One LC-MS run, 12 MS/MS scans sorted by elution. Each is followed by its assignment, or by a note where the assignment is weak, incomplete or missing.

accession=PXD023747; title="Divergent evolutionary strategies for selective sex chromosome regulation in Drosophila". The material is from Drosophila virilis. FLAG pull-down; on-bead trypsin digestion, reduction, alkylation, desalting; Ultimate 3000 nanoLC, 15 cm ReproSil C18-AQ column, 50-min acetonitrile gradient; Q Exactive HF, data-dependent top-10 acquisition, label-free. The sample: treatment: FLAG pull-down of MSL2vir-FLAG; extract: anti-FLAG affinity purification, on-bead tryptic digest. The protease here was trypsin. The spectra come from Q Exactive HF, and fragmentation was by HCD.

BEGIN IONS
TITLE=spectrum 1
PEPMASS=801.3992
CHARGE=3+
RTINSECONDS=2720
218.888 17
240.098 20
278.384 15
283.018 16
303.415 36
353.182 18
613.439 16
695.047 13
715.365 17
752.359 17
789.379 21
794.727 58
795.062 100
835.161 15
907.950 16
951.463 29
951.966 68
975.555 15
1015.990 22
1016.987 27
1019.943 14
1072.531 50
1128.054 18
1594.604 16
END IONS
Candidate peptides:
* QQLESEQQVEREQQVEREK with an M+2 precursor (confidence 90%)
Matched peaks: 240.098 [b2-NH3]; 353.182 [b3-NH3]; 715.365 [y11^2]; 794.727 [prec-H2O^3]; 795.062 [prec-NH3^3]; 907.950 [y14^2]; 951.463 [y15^2]; 951.966 [y15^2 isotope]; 1015.990 [y16^2]; 1072.531 [y17^2]; 1128.054 [y18-NH3^2]

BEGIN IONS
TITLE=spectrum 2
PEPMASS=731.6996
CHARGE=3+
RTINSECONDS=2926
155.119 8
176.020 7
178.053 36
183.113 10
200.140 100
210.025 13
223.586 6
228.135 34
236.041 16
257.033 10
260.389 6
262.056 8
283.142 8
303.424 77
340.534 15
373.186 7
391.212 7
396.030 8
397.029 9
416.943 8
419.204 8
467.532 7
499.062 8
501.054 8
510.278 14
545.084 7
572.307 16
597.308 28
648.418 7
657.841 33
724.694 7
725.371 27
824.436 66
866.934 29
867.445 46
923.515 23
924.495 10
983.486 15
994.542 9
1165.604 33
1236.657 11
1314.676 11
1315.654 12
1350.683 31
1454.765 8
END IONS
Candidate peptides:
* NISGNEAGVNAGNAVVQSPTHR with an M+1 precursor (confidence 85%)
* another sequence or form (confidence 15%)
Matched peaks: 200.140 [a2]; 228.135 [b2]; 510.278 [y4]; 597.308 [y5]; 725.371 [y6]; 824.436 [y7]; 923.515 [y8]; 994.542 [y9]; 1165.604 [y11]; 1236.657 [y12]; 1350.683 [y13]

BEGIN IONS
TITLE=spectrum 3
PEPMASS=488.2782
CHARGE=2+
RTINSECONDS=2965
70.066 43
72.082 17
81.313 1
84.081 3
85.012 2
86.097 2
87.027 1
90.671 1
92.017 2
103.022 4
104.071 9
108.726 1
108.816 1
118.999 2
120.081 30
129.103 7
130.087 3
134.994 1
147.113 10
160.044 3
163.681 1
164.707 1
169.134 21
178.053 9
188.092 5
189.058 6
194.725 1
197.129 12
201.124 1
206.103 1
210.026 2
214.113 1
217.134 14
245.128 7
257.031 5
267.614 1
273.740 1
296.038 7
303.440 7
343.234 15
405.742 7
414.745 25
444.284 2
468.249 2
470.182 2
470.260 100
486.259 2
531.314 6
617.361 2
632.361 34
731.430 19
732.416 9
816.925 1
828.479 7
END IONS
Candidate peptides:
* FPVTSTPVK (confidence 99%)
Matched peaks: 70.066 [immonium P]; 72.082 [immonium V]; 84.081 [immonium K-NH3]; 120.081 [immonium F]; 129.103 [y1-H2O]; 130.087 [y1-NH3]; 147.113 [y1]; 169.134 [internal PV-CO]; 197.129 [internal PV]; 201.124 [internal VT]; 217.134 [a2]; 245.128 [b2]; 343.234 [y3]; 405.742 [y8-H2O^2]; 414.745 [y8^2]; 444.284 [y4]; 486.259 [internal PVTST]; 531.314 [y5]; 632.361 [y6]; 731.430 [y7]; 828.479 [y8]

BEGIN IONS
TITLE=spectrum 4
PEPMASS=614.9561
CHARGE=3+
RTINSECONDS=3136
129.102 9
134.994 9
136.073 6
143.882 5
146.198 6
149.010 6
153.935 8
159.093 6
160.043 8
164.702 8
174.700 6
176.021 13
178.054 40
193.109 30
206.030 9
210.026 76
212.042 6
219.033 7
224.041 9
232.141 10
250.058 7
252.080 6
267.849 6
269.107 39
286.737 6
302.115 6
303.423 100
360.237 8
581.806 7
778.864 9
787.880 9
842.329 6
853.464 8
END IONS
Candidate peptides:
* HMWDANSFENHIKGR with an M+1 precursor (confidence 85%)
* another sequence or form (confidence 15%)
Matched peaks: 159.093 [immonium W]; 232.141 [y2]; 269.107 [b2]; 360.237 [y3]; 778.864 [y13-NH3^2]; 842.329 [b7]; 853.464 [y7]

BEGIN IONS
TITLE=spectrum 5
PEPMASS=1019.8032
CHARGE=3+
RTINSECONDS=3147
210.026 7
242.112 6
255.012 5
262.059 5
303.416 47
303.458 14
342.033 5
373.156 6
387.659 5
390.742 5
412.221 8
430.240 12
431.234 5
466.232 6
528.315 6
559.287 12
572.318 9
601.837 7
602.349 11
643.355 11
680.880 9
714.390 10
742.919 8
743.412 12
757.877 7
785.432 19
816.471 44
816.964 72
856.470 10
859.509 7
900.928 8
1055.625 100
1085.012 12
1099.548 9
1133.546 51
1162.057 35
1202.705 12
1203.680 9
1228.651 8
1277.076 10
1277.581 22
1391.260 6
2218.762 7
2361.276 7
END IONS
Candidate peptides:
* MGTTLDDGPPGVDGNDASEKNEAAAAAAPASR with an M+1 precursor (confidence 90%)
Matched peaks: 373.156 [b4-H2O]; 430.240 [y4]; 466.232 [internal PPGVD]; 572.318 [y6]; 643.355 [y7]; 714.390 [y8]; 757.877 [y16^2]; 785.432 [y9]; 856.470 [y10]; 900.928 [y19^2]; 1085.012 [y23^2]; 1099.548 [y12]; 1133.546 [y24^2]; 1162.057 [y25^2]; 1277.076 [y27^2]; 1277.581 [y27^2 isotope]

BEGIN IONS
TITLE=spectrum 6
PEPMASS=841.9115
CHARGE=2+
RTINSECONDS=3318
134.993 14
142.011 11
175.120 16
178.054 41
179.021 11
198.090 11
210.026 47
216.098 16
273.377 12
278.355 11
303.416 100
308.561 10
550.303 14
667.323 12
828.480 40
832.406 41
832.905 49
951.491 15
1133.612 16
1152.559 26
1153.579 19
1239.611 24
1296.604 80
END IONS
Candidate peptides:
* QSGLGSSNSSNLVEFR with an M+1 precursor (confidence 90%)
Matched peaks: 175.120 [y1]; 198.090 [b2-H2O]; 216.098 [b2]; 550.303 [y4]; 832.406 [prec-H2O^2]; 832.905 [prec-NH3^2]; 951.491 [y8]; 1152.559 [y10]; 1239.611 [y11]; 1296.604 [y12]

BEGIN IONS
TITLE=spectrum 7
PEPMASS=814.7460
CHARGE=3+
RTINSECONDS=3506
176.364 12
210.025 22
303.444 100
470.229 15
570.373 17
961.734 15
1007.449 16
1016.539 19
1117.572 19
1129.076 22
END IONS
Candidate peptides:
* SPPEDTQIAAAEITESETPLKGR with an M+2 precursor (confidence 55%)
* another sequence or form (confidence 45%)
Matched peaks: 570.373 [y5]; 1016.539 [y9]; 1117.572 [y10]

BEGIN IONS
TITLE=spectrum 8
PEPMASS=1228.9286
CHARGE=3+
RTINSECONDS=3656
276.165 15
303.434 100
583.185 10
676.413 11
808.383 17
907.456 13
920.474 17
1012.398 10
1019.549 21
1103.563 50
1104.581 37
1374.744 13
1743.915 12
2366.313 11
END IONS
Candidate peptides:
* HAQLLLEDVPEEQLQQQM[+15.9949]ESSEPVVTSQTDTR with an M+3 precursor (confidence 85%)
* another sequence or form (confidence 15%)
Matched peaks: 276.165 [y2]; 676.413 [b6]; 808.383 [y7]; 907.456 [y8]; 920.474 [b8]; 1019.549 [b9]; 1103.563 [y10]; 1743.915 [b15]

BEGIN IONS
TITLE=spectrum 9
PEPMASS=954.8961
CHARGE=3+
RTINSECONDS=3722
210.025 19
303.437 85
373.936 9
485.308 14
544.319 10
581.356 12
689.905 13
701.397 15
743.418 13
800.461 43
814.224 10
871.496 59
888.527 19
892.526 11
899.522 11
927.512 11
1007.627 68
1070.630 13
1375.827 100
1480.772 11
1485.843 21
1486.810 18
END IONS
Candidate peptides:
* STRAATLVAKATTAAAPVTAPLVAAAPVAAK with an M+2 precursor (confidence 60%)
* another sequence or form (confidence 40%)
Matched peaks: 485.308 [y5]; 581.356 [y13-H2O^2]; 701.397 [b7]; 743.418 [b16^2]; 800.461 [b8]; 871.496 [b9]; 927.512 [b20^2]; 1007.627 [y11]; 1070.630 [b11]; 1375.827 [y15]; 1485.843 [b16]

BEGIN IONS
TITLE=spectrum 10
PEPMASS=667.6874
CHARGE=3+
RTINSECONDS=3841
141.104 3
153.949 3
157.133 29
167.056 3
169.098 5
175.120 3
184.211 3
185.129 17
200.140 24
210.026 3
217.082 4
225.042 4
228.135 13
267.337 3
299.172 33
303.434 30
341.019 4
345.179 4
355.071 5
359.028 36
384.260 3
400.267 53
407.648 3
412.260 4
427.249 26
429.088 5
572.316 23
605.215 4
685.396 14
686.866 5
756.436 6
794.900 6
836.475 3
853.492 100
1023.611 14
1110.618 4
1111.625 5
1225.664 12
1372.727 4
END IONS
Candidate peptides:
* ALNISEFDSGLPAIGDPKR with an M+1 precursor (confidence 99%)
Matched peaks: 141.104 [internal PA-CO]; 157.133 [a2]; 169.098 [internal PA]; 175.120 [y1]; 185.129 [b2]; 200.140 [internal LN-CO]; 217.082 [internal SE]; 228.135 [internal LN]; 299.172 [b3]; 384.260 [a4]; 400.267 [y3]; 412.260 [b4]; 427.249 [y8^2]; 572.316 [y5]; 685.396 [y6]; 686.866 [y13^2]; 756.436 [y7]; 794.900 [y15^2]; 836.475 [y8-NH3]; 853.492 [y8]; 1110.618 [y11]; 1111.625 [y11 isotope]; 1225.664 [y12]; 1372.727 [y13]

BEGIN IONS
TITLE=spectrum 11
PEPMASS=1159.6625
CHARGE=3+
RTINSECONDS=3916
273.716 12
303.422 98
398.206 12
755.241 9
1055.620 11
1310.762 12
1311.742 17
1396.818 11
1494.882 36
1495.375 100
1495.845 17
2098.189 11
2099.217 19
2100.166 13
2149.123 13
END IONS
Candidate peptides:
* ATTAAAPVTAPLVAAAPVAAKATVSAFPVTSTPVKAR with an M+2 precursor (confidence 60%)
* another sequence or form (confidence 40%)
Matched peaks: 398.206 [b5-H2O]; 1055.620 [y10]; 1310.762 [y27^2]; 1396.818 [y29^2]; 1494.882 [y31^2]; 1495.375 [y31^2 isotope]; 2098.189 [y21]

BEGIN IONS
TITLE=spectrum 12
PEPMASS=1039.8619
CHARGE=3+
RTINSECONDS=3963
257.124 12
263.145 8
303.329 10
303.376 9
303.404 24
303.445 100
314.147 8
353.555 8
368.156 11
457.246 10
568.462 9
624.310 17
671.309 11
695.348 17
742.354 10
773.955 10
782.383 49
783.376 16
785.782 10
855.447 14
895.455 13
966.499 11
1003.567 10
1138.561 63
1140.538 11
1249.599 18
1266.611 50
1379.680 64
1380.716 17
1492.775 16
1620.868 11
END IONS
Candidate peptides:
* SQQQQAALSAGLQNAQILQGDALSAGGYATR with an M+1 precursor (confidence 75%)
* SQQQQAALSAGLQN[+0.9840]AQILQGDALSAGGYATR (confidence 10%)
* another sequence or form (confidence 15%)
Matched peaks (best match): 257.124 [internal QQ]; 314.147 [internal QNA]; 624.310 [y6]; 671.309 [b6]; 695.348 [y7]; 742.354 [b7]; 782.383 [y8]; 855.447 [b8]; 895.455 [y9]; 966.499 [y10]; 1138.561 [y12]; 1249.599 [y13-NH3]; 1266.611 [y13]; 1379.680 [y14]; 1492.775 [y15]